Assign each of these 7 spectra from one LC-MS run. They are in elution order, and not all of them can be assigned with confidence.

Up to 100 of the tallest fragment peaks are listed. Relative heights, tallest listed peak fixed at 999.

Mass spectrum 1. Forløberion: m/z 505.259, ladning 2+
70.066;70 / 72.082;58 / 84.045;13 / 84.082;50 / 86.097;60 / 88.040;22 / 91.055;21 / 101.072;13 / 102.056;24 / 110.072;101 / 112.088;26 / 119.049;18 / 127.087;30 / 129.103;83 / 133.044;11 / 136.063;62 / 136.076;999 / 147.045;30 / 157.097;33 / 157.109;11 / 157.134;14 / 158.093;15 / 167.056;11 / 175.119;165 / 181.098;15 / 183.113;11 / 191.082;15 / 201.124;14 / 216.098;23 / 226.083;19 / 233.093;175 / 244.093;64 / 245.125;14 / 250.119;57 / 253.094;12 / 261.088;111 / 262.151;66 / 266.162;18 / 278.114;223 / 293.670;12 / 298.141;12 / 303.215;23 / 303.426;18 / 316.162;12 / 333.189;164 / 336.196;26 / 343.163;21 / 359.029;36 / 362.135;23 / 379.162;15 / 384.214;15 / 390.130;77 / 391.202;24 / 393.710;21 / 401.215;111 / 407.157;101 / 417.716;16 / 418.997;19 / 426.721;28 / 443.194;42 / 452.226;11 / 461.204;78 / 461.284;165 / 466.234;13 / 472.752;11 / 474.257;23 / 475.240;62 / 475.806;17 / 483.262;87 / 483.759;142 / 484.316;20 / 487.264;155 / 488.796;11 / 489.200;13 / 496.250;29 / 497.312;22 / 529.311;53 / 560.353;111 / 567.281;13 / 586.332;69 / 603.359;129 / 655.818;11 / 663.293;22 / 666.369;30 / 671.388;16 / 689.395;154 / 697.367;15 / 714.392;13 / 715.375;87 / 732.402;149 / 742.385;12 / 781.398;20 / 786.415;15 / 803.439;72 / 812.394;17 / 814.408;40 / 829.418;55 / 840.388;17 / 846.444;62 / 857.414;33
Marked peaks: 175.12: y1 +R, 262.15: y2 +S, 333.19: y3 +A, 603.36: y5 +VK(+43.01), 732.40: y6 +E, 846.44: y7 +N, 278.11: b2 +YN, 407.16: b3 +E, 157.11: y1-H2O, 158.09: y1-NH3, 245.13: y2-NH3, 316.16: y3-NH3, 487.26: y4-NH3, 586.33: y5-NH3, 293.67: y5-NH3^2, 714.39: y6-H2O, 715.38: y6-NH3, 829.42: y7-NH3, 261.09: b2-NH3, 390.13: b3-NH3, 489.20: b4-NH3, 250.12: a2, 379.16: a3, 496.25: precursor-H2O^2, 216.10: internal NE-CO, 226.08: internal NE-H2O, 244.09: internal NE, 343.16: internal NEV, 72.08: imm. V, 84.05: imm. E-H2O, 102.06: imm. E, 112.09: imm. R-NH3, 136.08: imm. Y
Potential peptides: {"YNEVK(+43.01)ASR": 0.80}
Neutral mass: 1008.503 Da

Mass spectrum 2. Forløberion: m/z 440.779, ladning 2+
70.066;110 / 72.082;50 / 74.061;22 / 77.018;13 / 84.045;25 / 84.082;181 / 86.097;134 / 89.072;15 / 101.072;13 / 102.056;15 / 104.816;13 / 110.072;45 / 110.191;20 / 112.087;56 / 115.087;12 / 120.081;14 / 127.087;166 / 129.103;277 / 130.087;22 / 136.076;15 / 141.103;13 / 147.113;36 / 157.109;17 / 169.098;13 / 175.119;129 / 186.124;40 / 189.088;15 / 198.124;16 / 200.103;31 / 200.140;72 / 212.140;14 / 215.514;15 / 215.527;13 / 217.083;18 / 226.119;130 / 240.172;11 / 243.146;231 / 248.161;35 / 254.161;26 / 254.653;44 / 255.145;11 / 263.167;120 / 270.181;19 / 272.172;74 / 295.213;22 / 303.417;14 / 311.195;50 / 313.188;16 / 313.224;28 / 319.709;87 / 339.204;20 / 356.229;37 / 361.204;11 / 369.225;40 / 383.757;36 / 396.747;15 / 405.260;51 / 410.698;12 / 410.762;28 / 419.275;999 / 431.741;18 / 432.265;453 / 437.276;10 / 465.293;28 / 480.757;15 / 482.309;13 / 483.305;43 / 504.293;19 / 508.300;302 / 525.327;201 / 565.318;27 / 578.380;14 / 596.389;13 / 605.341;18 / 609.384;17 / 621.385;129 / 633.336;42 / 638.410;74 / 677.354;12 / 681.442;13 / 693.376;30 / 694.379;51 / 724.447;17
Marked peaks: 175.12: y1 +R, 272.17: y2 +P, 525.33: y4 +PR, 263.17: y4^2, 638.41: y5 +L, 319.71: y5^2, 405.26: y6^2 +K(+43.01), 243.15: b2 +AK(+43.01), 356.23: b3 +L, 609.38: b5 +PR, 157.11: y1-H2O, 254.16: y2-H2O, 255.15: y2-NH3, 508.30: y4-NH3, 254.65: y4-NH3^2, 621.39: y5-NH3, 311.20: y5-NH3^2, 396.75: y6-NH3^2, 226.12: b2-NH3, 339.20: b3-NH3, 432.27: precursor-NH3^2, 70.07: imm. P, 86.10: imm. L/I, 112.09: imm. R-NH3
Potential peptides: {"AK(+43.01)LPRPR": 0.50, "(+43.01)-AKLPRPR": 0.35}
Species: Candidatus Nitrospira; Neutral mass: 879.543 Da

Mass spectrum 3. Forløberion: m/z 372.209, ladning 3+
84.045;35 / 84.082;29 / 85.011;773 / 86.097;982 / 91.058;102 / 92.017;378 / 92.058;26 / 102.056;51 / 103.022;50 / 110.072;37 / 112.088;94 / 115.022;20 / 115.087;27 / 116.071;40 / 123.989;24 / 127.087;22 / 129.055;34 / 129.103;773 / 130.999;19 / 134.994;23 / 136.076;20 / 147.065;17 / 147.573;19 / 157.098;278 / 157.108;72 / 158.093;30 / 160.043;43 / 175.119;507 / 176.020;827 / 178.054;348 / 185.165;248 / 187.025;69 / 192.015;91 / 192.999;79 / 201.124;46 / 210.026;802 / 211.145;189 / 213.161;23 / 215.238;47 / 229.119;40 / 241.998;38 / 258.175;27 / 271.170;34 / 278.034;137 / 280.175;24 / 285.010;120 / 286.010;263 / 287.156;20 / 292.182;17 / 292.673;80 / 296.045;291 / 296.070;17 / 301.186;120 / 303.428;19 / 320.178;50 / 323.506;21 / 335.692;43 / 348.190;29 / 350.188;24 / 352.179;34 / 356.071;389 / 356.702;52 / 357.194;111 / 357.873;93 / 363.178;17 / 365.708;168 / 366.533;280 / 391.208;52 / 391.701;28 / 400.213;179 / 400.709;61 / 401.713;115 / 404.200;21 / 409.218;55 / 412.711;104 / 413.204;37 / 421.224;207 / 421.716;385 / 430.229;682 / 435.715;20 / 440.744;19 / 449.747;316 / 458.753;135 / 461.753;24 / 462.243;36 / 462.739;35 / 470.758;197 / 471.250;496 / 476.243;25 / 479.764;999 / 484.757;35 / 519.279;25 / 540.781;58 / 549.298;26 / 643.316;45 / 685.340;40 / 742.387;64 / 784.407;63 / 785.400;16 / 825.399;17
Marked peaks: 175.12: y1 +R, 301.19: y4^2 +NRR, 365.71: y5^2 +E, 430.23: y6^2 +E, 287.16: y6^3, 479.76: y7^2 +V, 320.18: y7^3, 157.10: b1 +(+43.01)-L, 157.11: y1-H2O, 158.09: y1-NH3, 292.67: y4-NH3^2, 356.70: y5-H2O^2, 357.19: y5-NH3^2, 421.22: y6-H2O^2, 421.72: y6-NH3^2, 471.25: y7-NH3^2, 462.24: b7-NH3^2, 129.10: a1, 366.53: precursor-NH3^3, 201.12: internal VE-CO, 229.12: internal VE, 84.05: imm. E-H2O, 86.10: imm. L/I, 102.06: imm. E, 112.09: imm. R-NH3
Potential peptides: {"(+43.01)-LVEENRRR": 0.90}
PTMs: carbamylation on the N-terminus; Formula: C44H79N19O15; Monoisotopic mass: 1113.6003 Da; Share of listed intensity explained: 46%; Neutral mass: 1113.605 Da; Order taken from the database: N5-R7

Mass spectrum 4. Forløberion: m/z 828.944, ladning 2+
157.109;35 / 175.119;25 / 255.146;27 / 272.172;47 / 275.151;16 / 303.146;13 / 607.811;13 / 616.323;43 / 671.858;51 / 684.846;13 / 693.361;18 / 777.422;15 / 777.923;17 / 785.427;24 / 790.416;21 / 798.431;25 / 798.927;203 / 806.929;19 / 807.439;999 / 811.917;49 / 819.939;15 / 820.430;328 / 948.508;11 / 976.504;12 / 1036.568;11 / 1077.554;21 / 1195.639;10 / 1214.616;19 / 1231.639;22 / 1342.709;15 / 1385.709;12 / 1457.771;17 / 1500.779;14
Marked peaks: 175.12: y1 +R, 272.17: y2 +P, 1036.57: y9, 1500.78: y13, 976.50: b9, 1077.55: b10 +T, 1214.62: b11 +H, 607.81: b11^2, 1385.71: b12 +K(+43.01), 693.36: b12^2, 157.11: y1-H2O, 255.15: y2-NH3, 303.15: b2-NH3, 684.85: b12-NH3^2, 948.51: a9, 819.94: precursor-H2O^2, 820.43: precursor-NH3^2
Potential peptides: {"RYVAMGGQITHK(+43.01)PR": 0.75}
Neutral mass: 1655.873 Da

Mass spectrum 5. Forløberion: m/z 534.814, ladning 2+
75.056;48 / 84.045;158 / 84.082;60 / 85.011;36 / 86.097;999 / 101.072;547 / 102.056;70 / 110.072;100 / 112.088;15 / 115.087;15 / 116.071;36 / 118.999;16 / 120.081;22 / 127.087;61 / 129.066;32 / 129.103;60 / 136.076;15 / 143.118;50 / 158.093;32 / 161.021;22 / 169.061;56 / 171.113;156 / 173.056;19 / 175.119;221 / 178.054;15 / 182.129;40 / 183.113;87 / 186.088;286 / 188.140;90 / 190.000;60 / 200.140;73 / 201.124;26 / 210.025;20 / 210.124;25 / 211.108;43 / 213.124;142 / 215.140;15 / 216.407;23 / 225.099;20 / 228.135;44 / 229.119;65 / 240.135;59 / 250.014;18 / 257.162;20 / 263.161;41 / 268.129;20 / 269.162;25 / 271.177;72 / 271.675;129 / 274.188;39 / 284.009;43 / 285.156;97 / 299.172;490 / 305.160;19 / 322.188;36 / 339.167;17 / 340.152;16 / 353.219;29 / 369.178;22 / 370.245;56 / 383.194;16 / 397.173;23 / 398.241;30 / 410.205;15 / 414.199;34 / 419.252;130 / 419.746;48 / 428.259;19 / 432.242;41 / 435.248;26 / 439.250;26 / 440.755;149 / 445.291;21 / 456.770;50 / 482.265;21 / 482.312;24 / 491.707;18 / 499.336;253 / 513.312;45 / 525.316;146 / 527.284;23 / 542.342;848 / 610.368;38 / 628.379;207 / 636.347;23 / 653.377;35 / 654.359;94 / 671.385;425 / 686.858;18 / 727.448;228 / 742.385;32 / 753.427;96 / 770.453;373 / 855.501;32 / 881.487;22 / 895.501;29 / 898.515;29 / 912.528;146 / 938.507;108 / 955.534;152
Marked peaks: 175.12: y1 +R, 274.19: y2 +V, 445.29: y3 +K(+43.01), 542.34: y4 +P, 271.68: y4^2, 671.39: y5 +E, 770.45: y6 +V, 898.52: y7 +Q, 955.53: y8 +G, 171.11: b2 +IG, 299.17: b3 +Q, 398.24: b4 +V, 527.28: b5 +E, 158.09: y1-NH3, 257.16: y2-NH3, 428.26: y3-NH3, 525.32: y4-NH3, 263.16: y4-NH3^2, 653.38: y5-H2O, 654.36: y5-NH3, 753.43: y6-NH3, 881.49: y7-NH3, 440.76: y7-H2O^2, 938.51: y8-NH3, 143.12: a2, 271.18: a3, 370.25: a4, 186.09: internal GQ, 200.14: internal QV-CO, 201.12: internal VE-CO, 211.11: internal VE-H2O, 228.14: internal QV, 229.12: internal VE, 269.16: internal PK(+43.01), 285.16: internal GQV, 414.20: internal GQVE, 84.05: imm. E-H2O, 86.10: imm. L/I, 101.07: imm. Q, 102.06: imm. E, 112.09: imm. R-NH3
Potential peptides: {"IGQVEPK(+43.01)VR": 0.90}
PTMs: carbamylation on K7; Formula: C46H81N15O14; Monoisotopic mass: 1067.6087 Da; Share of listed intensity explained: 69%; Species: Candidatus Nitrospira; Neutral mass: 1067.613 Da; Order taken from the database: none

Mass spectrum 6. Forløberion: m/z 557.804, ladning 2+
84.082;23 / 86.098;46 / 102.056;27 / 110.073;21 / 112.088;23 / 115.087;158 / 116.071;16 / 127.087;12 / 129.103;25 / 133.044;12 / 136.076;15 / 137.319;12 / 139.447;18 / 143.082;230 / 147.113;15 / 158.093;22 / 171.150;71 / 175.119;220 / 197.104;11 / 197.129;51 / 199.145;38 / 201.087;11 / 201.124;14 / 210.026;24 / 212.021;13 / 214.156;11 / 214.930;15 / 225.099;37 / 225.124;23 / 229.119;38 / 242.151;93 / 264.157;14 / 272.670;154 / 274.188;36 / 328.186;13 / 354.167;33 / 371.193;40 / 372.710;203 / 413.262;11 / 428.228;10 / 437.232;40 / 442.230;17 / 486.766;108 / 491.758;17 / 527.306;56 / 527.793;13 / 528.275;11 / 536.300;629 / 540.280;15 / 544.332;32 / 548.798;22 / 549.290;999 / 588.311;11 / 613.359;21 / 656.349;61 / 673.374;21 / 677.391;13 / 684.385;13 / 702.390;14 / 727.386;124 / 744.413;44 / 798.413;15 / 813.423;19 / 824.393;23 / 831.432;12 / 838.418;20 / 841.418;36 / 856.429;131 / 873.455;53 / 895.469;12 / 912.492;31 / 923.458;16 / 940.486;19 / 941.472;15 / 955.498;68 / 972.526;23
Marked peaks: 175.12: y1 +R, 274.19: y2 +V, 544.33: y4 +NR, 272.67: y4^2, 673.37: y5 +E, 744.41: y6 +A, 372.71: y6^2, 873.46: y7 +E, 437.23: y7^2, 972.53: y8 +V, 486.77: y8^2, 143.08: b1 +(+43.01)-V, 242.15: b2 +V, 371.19: b3 +E, 442.23: b4 +A, 841.42: b7 +ENR, 940.49: b8 +V, 158.09: y1-NH3, 413.26: y3-NH3, 527.31: y4-NH3, 264.16: y4-NH3^2, 656.35: y5-NH3, 328.19: y5-H2O^2, 727.39: y6-NH3, 856.43: y7-NH3, 428.23: y7-H2O^2, 955.50: y8-NH3, 824.39: b7-NH3, 923.46: b8-NH3, 115.09: a1, 214.16: a2, 813.42: a7, 912.49: a8, 548.80: precursor-H2O^2, 549.29: precursor-NH3^2, 201.09: internal EA, 201.12: internal VE-CO, 229.12: internal VE, 102.06: imm. E, 112.09: imm. R-NH3
Potential peptides: {"(+43.01)-VVEAENRVR": 0.85}
PTMs: carbamylation on the N-terminus; Formula: C45H79N17O16; Monoisotopic mass: 1113.5891 Da; Share of listed intensity explained: 71%; Species: Candidatus Nitrospira; Neutral mass: 1113.593 Da; Order taken from the database: N6-R7

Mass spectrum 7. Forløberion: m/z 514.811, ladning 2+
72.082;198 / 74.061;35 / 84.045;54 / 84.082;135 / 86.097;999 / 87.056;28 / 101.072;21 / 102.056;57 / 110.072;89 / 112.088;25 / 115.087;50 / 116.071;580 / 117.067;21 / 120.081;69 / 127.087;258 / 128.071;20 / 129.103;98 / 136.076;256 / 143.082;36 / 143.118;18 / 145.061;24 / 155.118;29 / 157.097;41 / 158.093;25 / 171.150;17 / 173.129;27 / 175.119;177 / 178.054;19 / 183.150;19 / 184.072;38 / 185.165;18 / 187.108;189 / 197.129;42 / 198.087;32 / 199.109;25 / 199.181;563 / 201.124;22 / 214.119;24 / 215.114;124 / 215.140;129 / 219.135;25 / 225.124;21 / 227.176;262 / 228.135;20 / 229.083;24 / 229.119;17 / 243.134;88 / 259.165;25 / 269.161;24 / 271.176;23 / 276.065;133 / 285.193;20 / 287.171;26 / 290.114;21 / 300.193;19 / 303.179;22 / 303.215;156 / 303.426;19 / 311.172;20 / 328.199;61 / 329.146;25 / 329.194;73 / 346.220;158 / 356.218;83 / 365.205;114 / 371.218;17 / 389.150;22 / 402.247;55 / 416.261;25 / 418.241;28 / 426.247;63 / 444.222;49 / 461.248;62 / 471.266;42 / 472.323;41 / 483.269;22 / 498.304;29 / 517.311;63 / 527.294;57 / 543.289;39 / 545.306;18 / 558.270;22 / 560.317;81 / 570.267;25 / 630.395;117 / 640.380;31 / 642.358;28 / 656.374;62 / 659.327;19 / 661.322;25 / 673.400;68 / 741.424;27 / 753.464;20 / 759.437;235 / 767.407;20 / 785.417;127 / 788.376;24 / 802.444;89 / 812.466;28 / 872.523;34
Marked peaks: 175.12: y1 +R, 346.22: y2 +K(+43.01), 461.25: y3 +D, 560.32: y4 +V, 673.40: y5 +L, 802.44: y6 +E, 227.18: b2 +LL, 356.22: b3 +E, 158.09: y1-NH3, 329.19: y2-NH3, 444.22: y3-NH3, 543.29: y4-NH3, 656.37: y5-NH3, 328.20: y5-H2O^2, 785.42: y6-NH3, 199.18: a2, 215.14: internal LE-CO, 225.12: internal LE-H2O, 243.13: internal LE, 72.08: imm. V, 84.05: imm. E-H2O, 86.10: imm. L/I, 102.06: imm. E, 112.09: imm. R-NH3
Potential peptides: {"LLELVDK(+43.01)R": 0.90}
PTMs: carbamylation on K7; Formula: C45H81N13O14; Monoisotopic mass: 1027.6026 Da; Share of listed intensity explained: 45%; Species: Candidatus Nitrospira; Neutral mass: 1027.607 Da; Order taken from the database: none

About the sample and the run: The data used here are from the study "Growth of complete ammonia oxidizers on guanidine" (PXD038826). The sample is from Candidatus Nitrospira inopinata. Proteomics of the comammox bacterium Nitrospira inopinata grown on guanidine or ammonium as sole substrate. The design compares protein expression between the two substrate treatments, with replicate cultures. Protease used: trypsin. Instrument: Q Exactive HF, HCD.